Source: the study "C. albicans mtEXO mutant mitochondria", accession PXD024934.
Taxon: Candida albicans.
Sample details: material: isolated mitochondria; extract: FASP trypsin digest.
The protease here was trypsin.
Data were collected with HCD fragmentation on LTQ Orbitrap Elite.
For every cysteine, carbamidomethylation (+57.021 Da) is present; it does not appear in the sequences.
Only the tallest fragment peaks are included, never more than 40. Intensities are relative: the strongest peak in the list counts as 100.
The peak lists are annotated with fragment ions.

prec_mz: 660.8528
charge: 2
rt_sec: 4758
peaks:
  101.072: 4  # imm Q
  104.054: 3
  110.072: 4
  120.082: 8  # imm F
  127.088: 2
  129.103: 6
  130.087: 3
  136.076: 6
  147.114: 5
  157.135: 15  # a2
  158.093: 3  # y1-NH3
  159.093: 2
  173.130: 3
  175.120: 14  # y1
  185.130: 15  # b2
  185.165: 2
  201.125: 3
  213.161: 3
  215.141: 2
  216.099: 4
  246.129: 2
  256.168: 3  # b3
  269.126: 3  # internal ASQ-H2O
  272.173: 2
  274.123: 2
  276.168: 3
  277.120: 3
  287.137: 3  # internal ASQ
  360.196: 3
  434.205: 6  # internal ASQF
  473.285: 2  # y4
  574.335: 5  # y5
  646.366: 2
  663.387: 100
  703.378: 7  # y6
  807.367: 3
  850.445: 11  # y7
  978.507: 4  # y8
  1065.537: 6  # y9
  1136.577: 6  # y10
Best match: ALASQFETLANR (0.99)
Modifications: none
Monoisotopic mass: 1319.6834 Da
Protein match: Arc1p (ARC1, A0A1D8PSC8)
Location: 33-44
Organism: Candida albicans